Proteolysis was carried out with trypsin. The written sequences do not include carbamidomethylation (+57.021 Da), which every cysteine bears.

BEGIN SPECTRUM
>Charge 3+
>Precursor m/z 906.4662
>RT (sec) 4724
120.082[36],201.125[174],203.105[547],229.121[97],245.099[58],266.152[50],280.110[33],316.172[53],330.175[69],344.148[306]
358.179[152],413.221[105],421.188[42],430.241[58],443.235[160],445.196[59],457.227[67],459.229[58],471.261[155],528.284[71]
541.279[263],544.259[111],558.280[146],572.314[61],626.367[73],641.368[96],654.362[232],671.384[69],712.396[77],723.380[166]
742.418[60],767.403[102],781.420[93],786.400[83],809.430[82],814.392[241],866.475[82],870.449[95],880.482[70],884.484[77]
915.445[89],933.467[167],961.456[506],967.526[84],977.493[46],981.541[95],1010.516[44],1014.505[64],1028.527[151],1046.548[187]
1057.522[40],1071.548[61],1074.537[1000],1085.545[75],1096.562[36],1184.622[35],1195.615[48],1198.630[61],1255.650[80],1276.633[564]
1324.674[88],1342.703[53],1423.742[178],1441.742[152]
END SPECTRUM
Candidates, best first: {"DIDITPM(+15.99)LIGLGSVPPAFQLCFIPS": "99%"}
Modified residues: oxidation on M7
Theoretical neutral mass: 2716.3856 Da
Precursor mass error: -3.2 ppm
Explained intensity: 43%
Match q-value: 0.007
Neutral mass: 2716.377 Da
Residues the ladder does not order: D1-I2, P6-L8, P15-I23, P24-S25
Interpreted peaks: y2 (203.105), y11 (1276.633), b2 (229.121), b3 (344.148), b4 (457.227), b5 (558.280), b8 (915.445), b9 (1028.527), b10 (1085.545), b11 (1198.630), b12 (1255.650), b13 (1342.703), b14 (1441.742), b9-H2O (1010.516), b13-H2O (1324.674), b14-H2O (1423.742), a2 (201.125), internal PM(+15.99)L (358.179), internal LCF (421.188), internal PM(+15.99)LI (471.261), internal PM(+15.99)LIG (528.284), internal PM(+15.99)LIGL (641.368), internal PPAFQL (654.362), imm F (120.082)